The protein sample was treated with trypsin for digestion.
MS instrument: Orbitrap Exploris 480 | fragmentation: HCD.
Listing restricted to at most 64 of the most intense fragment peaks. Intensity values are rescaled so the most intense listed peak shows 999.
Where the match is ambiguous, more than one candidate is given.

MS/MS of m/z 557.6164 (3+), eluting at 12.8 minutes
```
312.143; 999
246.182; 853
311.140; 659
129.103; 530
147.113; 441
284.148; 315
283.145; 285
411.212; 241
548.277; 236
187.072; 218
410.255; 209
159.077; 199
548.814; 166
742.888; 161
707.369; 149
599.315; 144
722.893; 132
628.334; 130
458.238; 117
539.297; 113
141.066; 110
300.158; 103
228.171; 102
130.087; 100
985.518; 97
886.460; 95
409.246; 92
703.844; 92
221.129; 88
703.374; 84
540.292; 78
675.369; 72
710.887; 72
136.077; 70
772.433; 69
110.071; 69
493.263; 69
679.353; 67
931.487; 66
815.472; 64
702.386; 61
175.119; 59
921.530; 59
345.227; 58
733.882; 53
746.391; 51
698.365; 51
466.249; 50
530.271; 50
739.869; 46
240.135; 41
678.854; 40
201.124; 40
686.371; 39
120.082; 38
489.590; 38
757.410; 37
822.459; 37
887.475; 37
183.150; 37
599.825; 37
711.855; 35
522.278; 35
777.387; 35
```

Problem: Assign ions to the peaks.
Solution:
175.119	y1 +R
686.371	y5
757.410	y6 +A
886.460	y7 +E
985.518	y8 +V
493.263	y8^2
599.825	y10^2 +NV
628.334	y11^2 +G
678.854	y12^2 +T
707.369	y13^2 +G
742.888	y14^2 +A
187.072	b2 +GE
822.459	y7-64
921.530	y8-64
675.369	y13-64^2
698.365	y13-18^2
710.887	y14-64^2
733.882	y14-18^2
739.869	b15-18^2
159.077	a2
110.071	immonium H

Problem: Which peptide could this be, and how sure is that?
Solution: {"GEAGTGNVVEAVKHM[Oxidation]R": 0.99}

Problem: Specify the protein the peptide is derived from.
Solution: Pyridoxal 5'-phosphate synthase subunit PdxS (pdxS, Q6M115, Methanococcus maripaludis), residues 150 to 165.

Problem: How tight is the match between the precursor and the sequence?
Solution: Since the calculated m/z is 557.6141, the error works out to +4.0 ppm.

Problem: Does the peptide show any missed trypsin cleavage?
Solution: 1, C-terminal to K13.